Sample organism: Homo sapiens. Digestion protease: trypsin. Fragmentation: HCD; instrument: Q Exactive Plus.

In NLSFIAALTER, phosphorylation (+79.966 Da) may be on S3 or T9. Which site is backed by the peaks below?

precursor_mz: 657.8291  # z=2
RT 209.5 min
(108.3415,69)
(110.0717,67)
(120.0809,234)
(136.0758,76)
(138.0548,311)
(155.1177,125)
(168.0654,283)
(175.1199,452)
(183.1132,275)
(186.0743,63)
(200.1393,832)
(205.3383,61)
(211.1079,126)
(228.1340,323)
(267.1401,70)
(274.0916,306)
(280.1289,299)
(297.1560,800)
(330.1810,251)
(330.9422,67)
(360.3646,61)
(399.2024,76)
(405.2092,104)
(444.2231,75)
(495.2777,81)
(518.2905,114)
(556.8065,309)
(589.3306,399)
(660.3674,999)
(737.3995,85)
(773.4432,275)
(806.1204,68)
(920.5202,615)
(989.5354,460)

S3 is the site: NLS[+79.9663]FIAALTER. ion(s): y(5) at 589.3306, y(6) at 660.3674 and y(8) at 920.5202 | fits: S3 | does not fit: T9.

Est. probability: 0.99
Peak assignments:
- 660.37: y(6)
- 200.14: a(2)
- 297.16: b(3)-H3PO4
- 920.52: y(8)
- 989.54: y(9)-H3PO4
- 175.12: y(1)
- 589.33: y(5)
- 228.13: b(2)
- 120.08: Imm-F
- 211.11: b(2)-NH3
- 518.29: y(4)
- 405.21: y(3)
- 495.28: y(9)-H3PO4++
- 444.22: b(4)-H3PO4